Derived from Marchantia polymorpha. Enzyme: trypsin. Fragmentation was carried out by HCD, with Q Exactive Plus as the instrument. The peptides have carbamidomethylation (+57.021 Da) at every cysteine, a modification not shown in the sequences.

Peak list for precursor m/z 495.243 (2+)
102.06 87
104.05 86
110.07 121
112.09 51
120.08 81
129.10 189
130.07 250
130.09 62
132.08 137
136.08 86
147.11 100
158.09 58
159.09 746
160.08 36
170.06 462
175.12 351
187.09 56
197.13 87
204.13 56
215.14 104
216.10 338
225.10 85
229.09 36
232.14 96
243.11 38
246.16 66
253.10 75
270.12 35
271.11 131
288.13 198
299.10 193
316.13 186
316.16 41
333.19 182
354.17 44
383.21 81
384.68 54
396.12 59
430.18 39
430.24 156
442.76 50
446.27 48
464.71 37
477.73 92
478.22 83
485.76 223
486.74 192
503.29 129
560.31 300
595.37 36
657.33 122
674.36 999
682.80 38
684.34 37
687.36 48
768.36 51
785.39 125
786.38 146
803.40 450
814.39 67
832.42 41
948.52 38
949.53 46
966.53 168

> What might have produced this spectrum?
1. WENGGITGR, probability 99%

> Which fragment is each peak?
* 102.06 = imm E
* 112.09 = imm R-NH3
* 158.09 = y1-NH3
* 159.09 = imm W
* 175.12 = y1
* 197.13 = int(IT-H2O)
* 215.14 = int(IT)
* 229.09 = int(NGG)
* 232.14 = y2
* 288.13 = a2
* 316.13 = b2
* 316.16 = y3-NH3
* 333.19 = y3
* 446.27 = y4
* 503.29 = y5
* 560.31 = y6
* 657.33 = y7-NH3
* 674.36 = y7
* 785.39 = y8-H2O
* 803.40 = y8

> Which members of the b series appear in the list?
b2.

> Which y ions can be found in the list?
y1, y2, y3, y4, y5, y6, y7 and y8.

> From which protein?
Thioredoxin domain-containing protein (AXG93_3105s1050, A0A176WJ45), residues 229 to 237.